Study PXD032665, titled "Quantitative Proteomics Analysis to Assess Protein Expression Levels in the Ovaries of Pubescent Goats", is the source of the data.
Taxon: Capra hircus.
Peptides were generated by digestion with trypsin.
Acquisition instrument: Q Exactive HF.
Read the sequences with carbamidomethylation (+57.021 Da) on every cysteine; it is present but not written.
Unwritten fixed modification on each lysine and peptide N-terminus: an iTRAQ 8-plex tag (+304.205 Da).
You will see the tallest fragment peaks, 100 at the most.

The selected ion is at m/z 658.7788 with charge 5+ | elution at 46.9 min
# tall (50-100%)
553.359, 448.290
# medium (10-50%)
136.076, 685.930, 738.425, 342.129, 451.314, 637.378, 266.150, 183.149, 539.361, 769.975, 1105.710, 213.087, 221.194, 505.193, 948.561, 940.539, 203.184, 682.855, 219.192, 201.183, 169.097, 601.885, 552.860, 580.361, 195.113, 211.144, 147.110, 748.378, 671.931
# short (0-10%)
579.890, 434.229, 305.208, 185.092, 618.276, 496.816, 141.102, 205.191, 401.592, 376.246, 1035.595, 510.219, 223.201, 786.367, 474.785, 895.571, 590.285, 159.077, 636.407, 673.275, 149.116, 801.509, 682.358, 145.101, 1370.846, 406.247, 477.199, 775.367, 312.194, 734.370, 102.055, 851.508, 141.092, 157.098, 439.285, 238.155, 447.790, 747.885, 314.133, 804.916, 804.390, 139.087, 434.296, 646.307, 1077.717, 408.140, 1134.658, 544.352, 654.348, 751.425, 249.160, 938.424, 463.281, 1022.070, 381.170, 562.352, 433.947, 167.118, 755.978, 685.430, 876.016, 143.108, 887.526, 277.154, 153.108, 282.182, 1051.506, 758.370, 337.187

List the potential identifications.
ASKPLPPAPAPDEYLVSPITGEK, 0.99

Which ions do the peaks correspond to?
451.314 y1, 580.361 y2, 637.378 y3, 738.425 y4, 851.508 y5, 948.561 y6, 474.785 y6++, 1035.595 y7, 1134.658 y8, 376.246 b1, 463.281 b2, 895.571 b3, 448.290 b3++, 496.816 b4++, 1105.710 b5, 553.359 b5++, 601.885 b6++, 1370.846 b8, 685.930 b8++, 769.975 b10++, 876.016 b12++, 940.539 b13++, 1022.070 b14++, 434.296 y1-NH3, 562.352 y2-H2O, 439.285 b3-H2O++, 544.352 b5-H2O++, 1077.717 a5, 141.102 int PA-CO, 157.098 int SP-CO, 159.077 int TG, 167.118 int PP-CO, 169.097 int PA, 183.149 int PL-CO, 185.092 int SP, 195.113 int PP, 211.144 int PL, 213.087 int PD, 249.160 int YL-CO, 266.150 int PPA, 277.154 int YL, 337.187 int PAPA, 342.129 int PDE, 408.140 int DEY, 505.193 int PDEY, 510.219 int PAPDE, 618.276 int PDEYL, 673.275 int PAPDEY, 102.055 immonium E, 136.076 immonium Y, 305.208 cleaved tag

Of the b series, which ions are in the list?
b1, b2, b3, b4, b5, b6, b8, b10, b12, b13 and b14.

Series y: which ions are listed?
y1, y2, y3, y4, y5, y6, y7 and y8.

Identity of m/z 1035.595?
At m/z 1035.595: y7, corresponding to the last 7 residues (SPITGEK), charge 1+.

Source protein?
Splicing factor 3A subunit 1 (SF3A1, A0A452F5T9), residues 397 to 419.